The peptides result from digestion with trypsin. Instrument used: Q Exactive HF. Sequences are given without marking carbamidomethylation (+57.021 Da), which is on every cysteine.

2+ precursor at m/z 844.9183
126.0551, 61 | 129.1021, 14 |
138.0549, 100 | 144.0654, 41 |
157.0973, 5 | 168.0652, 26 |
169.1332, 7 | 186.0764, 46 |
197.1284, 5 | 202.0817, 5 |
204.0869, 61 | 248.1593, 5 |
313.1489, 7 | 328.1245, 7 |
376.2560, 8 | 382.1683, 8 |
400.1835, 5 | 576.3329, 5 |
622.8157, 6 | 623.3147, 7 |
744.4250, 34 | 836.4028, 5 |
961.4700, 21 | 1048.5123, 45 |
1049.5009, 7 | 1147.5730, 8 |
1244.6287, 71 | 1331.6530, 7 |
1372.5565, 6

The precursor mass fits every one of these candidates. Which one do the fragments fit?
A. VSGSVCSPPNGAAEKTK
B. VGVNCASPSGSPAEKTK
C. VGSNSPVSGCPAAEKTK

Answer C: VGSNSPVSGCPAAEKTK.

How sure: 0.99
Peak assignments: 129.10 [a2], 157.10 [b2], 248.16 [y2], 376.26 [y3], 576.33 [y5], 622.82 [y12 2+], 623.31 [b7-H2O], 744.43 [y7], 836.40 [prec-NH3 2+], 961.47 [y9], 1048.51 [y10], 1147.57 [y11], 1244.63 [y12], 1331.65 [y13]